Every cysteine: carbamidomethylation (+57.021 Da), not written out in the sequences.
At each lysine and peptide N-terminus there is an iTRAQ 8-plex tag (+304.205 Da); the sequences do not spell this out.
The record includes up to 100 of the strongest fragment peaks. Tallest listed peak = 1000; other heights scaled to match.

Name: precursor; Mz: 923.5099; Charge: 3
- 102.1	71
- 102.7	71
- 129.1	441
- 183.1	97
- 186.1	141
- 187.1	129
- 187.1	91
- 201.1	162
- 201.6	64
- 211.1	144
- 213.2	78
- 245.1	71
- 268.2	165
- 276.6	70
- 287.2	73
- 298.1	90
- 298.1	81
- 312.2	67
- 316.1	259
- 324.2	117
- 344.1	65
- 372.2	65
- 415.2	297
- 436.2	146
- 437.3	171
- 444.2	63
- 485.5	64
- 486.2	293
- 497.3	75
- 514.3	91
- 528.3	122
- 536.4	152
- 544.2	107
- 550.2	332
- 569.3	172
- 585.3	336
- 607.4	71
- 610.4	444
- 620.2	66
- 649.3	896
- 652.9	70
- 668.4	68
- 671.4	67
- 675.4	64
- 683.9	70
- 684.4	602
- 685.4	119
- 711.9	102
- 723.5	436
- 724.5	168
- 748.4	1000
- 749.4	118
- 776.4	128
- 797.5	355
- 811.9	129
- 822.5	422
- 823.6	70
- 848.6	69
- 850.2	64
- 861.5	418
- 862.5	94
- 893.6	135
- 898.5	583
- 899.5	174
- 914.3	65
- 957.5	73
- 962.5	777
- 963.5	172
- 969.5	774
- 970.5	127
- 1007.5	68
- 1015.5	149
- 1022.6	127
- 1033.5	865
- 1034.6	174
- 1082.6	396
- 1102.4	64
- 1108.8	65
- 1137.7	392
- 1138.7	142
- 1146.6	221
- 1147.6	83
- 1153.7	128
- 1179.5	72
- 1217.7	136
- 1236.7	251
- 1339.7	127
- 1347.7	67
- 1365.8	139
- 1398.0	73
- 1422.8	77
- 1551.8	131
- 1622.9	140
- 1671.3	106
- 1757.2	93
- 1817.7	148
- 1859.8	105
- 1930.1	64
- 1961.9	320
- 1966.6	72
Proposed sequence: ANY[Phospho]TEKRALATEMVTIIR
How sure: moderate
Not ruled out: ANYT[Phospho]EKRALATEMVTIIR [very weak]
These differ only in where the modification sits.
Precursor neutral mass: 2767.508 Da
Ions assigned, taking the likeliest candidate: 1033.5 = y9; 962.5 = y8; 723.5 = b13^3+; 861.5 = y7; 1146.6 = y10; 1034.6 = y9 13C; 201.1 = y3^2+; 1015.5 = y9-18; 1622.9 = b8; 1217.7 = y11; 1551.8 = b7; 811.9 = b8^2+; 776.4 = b7^2+; 862.5 = y7 13C; 1147.6 = y10 13C

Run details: In terms of species, the sample is from Phaeodactylum tricornutum. Sample details: material: cells; fraction: fraction 1. Mass spectrometer: LTQ Orbitrap Velos. Fragment tolerance: 0.5 m/z.